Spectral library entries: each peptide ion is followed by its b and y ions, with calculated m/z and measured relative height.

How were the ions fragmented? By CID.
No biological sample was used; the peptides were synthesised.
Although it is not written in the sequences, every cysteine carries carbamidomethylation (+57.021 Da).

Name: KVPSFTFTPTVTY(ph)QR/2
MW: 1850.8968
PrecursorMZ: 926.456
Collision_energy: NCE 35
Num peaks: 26
412.255 10 b4
472.716 10 y7++
546.207 50 y3
559.324 20 b5
647.255 220 y4
660.372 30 b6
720.832 30 y11++
746.323 90 y5
764.348 20 y12++
807.440 120 b7
812.874 999 y13++
839.400 10 b14++
847.371 90 y6
862.408 280 y14++
908.488 589 b8
944.424 989 y7
1045.471 509 y8
1106.588 20 b10
1192.540 240 y9
1205.656 90 b11
1293.588 250 y10
1306.704 30 b12
1440.656 60 y11
1527.688 40 y12
1624.741 170 y13
1677.792 20 b14

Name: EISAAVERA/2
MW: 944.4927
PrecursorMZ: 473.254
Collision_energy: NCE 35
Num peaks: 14
243.134 130 b2
246.156 230 y2
308.674 10 y6++
330.166 20 b3
352.190 210 y7++
375.199 999 y3
401.203 40 b4
408.732 20 y8++
428.730 270 b8++
545.304 679 y5
571.309 60 b6
616.341 130 y6
700.351 20 b7
703.373 490 y7

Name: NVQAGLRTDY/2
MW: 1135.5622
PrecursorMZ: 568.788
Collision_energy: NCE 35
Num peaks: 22
182.081 160 y1
214.119 180 b2
297.108 130 y2
342.177 230 b3
362.685 30 y6++
370.214 50 b7++
398.156 180 y3
413.214 290 b4
420.738 80 b8++
462.233 300 y8++
470.236 90 b5
478.251 949 b9++
511.767 150 y9++
554.257 619 y4
583.320 210 b6
667.341 140 y5
724.362 669 y6
739.421 350 b7
795.400 769 y7
840.469 170 b8
923.458 999 y8
955.496 280 b9

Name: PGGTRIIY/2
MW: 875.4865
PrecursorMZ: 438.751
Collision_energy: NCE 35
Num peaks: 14
155.081 30 b2
182.081 210 y1
235.130 60 b5++
291.672 220 b6++
295.165 70 y2
348.214 999 b7++
408.249 40 y3
469.252 50 b5
564.350 30 y4
582.336 230 b6
665.398 20 y5
695.420 430 b7
722.420 150 y6
779.441 310 y7

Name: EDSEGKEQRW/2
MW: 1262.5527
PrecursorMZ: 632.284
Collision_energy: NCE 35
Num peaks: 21
205.097 20 y1
245.077 20 b2
332.109 20 b3
361.198 70 y2
373.701 30 y5++
402.212 160 y6++
461.151 20 b4
466.733 40 y7++
489.257 330 y3
510.249 999 y8++
518.173 20 b5
530.239 280 b9++
567.762 220 y9++
618.299 320 y4
646.268 20 b6
746.394 70 y5
775.310 80 b7
803.416 290 y6
932.458 40 y7
1019.490 20 y8
1059.470 10 b9

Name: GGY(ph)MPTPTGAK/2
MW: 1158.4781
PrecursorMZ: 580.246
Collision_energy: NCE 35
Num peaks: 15
275.171 10 y3
358.080 370 b3
376.219 340 y4
473.272 280 y5
489.120 440 b4
523.225 90 y9++
551.736 40 y10++
574.320 40 y6
671.372 999 y7
687.221 150 b6
784.274 10 b7
802.413 240 y8
885.321 20 b8
1013.380 40 b10
1045.442 20 y9

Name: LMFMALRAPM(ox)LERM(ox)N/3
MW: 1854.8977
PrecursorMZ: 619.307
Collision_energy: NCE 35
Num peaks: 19
245.132 60 b2
392.200 50 b3
461.710 70 y7++
497.228 40 y8++
523.241 30 b4
565.240 10 y4
575.279 130 y9++
589.798 20 b10++
594.278 40 b5
631.821 180 y10++
667.339 290 y11++
707.362 20 b6
732.860 270 y12++
806.394 999 y13++
862.429 20 b14++
863.463 30 b7
871.914 50 y14++
922.412 10 y7
934.500 20 b8

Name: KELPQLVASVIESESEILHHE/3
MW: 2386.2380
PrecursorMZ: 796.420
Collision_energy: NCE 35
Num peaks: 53
258.145 30 b2
285.119 90 y2
324.677 10 y5++
355.216 20 b6++
371.229 140 b3
404.750 40 b7++
422.178 150 y3
432.714 40 y7++
440.269 20 b8++
468.282 20 b4
483.785 20 b9++
497.235 10 y8++
533.319 20 b10++
535.262 200 y4
540.751 60 y9++
589.861 40 b11++
596.340 110 b5
605.273 60 y10++
648.346 220 y5
654.382 60 b12++
661.815 110 y11++
697.898 50 b13++
709.424 180 b6
711.349 90 y12++
754.865 120 y13++
762.419 60 b14++
777.389 160 y6
808.493 160 b7
839.918 70 y15++
864.421 380 y7
870.457 60 b16++
879.530 110 b8
896.460 70 y16++
926.999 60 b17++
960.489 30 y17++
966.562 80 b9
983.541 40 b18++
993.464 140 y8
1009.015 999 y18++
1052.070 100 b19++
1065.630 599 b10
1080.496 320 y9
1120.600 250 b20++
1130.079 420 y20++
1178.714 90 b11
1209.538 220 y10
1307.757 60 b12
1322.622 140 y11
1394.789 10 b13
1421.691 10 y12
1508.723 30 y13
1523.832 10 b14
1579.760 40 y14

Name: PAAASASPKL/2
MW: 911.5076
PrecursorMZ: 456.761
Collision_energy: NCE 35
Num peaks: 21
132.102 40 y1
169.097 400 b2
240.134 280 b3
258.163 10 y5++
260.197 70 y2
311.171 200 b4
357.250 210 y3
372.716 120 y8++
391.214 649 b9++
398.203 140 b5
408.235 20 y9++
444.282 230 y4
469.241 60 b6
515.319 110 y5
556.273 170 b7
602.351 380 y6
653.325 80 b8
673.388 280 y7
744.425 999 y8
781.420 220 b9
815.462 350 y9

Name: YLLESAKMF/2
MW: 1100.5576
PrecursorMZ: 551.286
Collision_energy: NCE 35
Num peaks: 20
166.086 80 y1
277.155 490 b2
297.127 110 y2
356.670 10 y6++
390.239 130 b3
403.226 20 b7++
413.212 120 y7++
425.222 100 y3
468.747 80 b8++
469.754 40 y8++
496.259 120 y4
519.281 180 b4
583.291 330 y5
606.313 50 b5
677.350 90 b6
712.333 400 y6
805.445 180 b7
825.417 999 y7
936.486 370 b8
938.502 40 y8